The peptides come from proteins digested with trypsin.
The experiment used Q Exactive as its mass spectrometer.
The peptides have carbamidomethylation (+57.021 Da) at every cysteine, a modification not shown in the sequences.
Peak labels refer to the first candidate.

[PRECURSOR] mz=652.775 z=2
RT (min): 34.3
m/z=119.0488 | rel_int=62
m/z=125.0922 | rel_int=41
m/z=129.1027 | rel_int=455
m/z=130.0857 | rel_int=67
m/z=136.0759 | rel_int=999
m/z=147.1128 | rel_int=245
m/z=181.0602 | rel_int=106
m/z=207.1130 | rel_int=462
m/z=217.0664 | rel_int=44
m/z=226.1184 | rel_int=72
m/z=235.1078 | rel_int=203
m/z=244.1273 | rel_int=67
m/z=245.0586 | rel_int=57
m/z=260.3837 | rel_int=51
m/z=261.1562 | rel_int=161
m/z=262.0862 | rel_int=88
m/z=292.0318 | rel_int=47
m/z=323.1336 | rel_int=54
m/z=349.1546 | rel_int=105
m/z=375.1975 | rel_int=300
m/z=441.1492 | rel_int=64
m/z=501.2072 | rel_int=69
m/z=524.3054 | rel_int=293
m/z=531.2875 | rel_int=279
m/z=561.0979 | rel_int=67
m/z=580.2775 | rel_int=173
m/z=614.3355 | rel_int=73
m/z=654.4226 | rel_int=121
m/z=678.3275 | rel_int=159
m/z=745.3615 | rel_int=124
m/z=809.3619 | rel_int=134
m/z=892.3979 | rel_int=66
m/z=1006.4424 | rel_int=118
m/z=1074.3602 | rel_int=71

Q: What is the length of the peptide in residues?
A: Its length is 11 residues.

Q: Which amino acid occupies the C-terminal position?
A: Lysine, symbol K.

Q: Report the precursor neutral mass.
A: 1303.535 Da, which is the difference m/z − 1.00728 multiplied by 2.

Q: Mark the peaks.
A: y1 +K (147.11) | y2 +N (261.16) | y3 +N (375.20) | y5 +GV (531.29) | y6 +M[+15.9949] (678.33) | y7 +M (809.36) | b2 +YA (235.11) | b3 +N (349.15) | y1-H2O (129.10) | y1-NH3 (130.09) | y2-NH3 (244.13) | y7-CH4SO (745.36) | y8-CH4SO (892.40) | y9-CH4SO (1006.44) | a2 (207.11) | int NM[+15.9949] (262.09) | immonium Y (136.08)

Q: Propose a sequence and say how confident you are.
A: YANM[+15.9949]MM[+15.9949]GVNNK - very likely, 90% / YANM[+15.9949]M[+15.9949]MGVNNK - long shot, 5%

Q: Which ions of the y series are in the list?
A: y1, y2, y3, y5, y6 and y7.

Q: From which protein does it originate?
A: Uncharacterized protein, isoform E (anon-WO0140519.32, Q8IPJ1), residues 67 to 77; number of other genes with the same peptide: 1.